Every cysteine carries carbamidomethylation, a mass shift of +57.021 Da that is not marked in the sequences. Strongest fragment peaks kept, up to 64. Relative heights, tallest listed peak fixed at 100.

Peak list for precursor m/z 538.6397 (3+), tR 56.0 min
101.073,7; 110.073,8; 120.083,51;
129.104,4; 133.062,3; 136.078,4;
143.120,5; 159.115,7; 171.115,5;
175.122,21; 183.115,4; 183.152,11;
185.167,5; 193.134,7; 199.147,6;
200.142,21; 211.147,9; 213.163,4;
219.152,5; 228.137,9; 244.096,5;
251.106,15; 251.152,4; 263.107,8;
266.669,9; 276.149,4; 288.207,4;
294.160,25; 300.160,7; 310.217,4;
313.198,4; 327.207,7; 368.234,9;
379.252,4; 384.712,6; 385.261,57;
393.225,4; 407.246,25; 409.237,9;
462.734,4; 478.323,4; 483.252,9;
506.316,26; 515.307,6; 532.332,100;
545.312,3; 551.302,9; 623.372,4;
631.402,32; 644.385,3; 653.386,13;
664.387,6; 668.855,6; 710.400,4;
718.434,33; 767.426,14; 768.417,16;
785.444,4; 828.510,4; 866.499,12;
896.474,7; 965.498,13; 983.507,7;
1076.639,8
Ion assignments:
- 175.122: y1 +R
- 288.207: y2 +L
- 385.261: y3 +P
- 193.134: y3^2
- 532.332: y4 +F
- 266.669: y4^2
- 631.402: y5 +V
- 718.434: y6 +S
- 294.160: b3 +GVH
- 407.246: b4 +I
- 506.316: b5 +V
- 653.386: b6 +F
- 768.417: b7 +D
- 384.712: b7^2
- 896.474: b8 +Q
- 983.507: b9 +S
- 368.234: y3-NH3
- 515.307: y4-NH3
- 276.149: b3-H2O
- 965.498: b9-H2O
- 483.252: b9-H2O^2
- 129.104: a2
- 379.252: a4
- 478.323: a5
- 183.152: int(PL-CO)
- 185.167: int(IV-CO)
- 211.147: int(PL)
- 213.163: int(IV)
- 244.096: int(DQ)
- 251.152: int(HI)
- 263.107: int(FD)
- 101.073: imm(Q)
- 110.073: imm(H)
- 120.083: imm(F)
ID: GVHIVFDQSVFPLR
Probability correct: 0.99
Could also be: none in contention
Mods: none
Formula: C76H116N20O19
Theoretical neutral mass: 1612.8726 Da
Mass error: +15.3 ppm
Cleavages seen: 11 of 13
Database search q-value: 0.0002
Measured neutral mass: 1612.897 Da
Stretches of unproven order: G1-H3
Probably co-isolated: NLVVLPIVGSTIPHR/3 at m/z 539.00, with b2 228.137, b3 327.207, y3 409.237, y5 623.372, y6 710.400, y7 767.426, y8 866.499, y10 1076.639

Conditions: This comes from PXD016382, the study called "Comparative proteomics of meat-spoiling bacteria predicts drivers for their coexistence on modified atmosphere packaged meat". Sample details: material: bacterial cells; medium: meat simulation medium; time: exponential growth phase. The protein sample was treated with trypsin for digestion. Mass spectrometer Q Exactive HF-X, fragmentation HCD.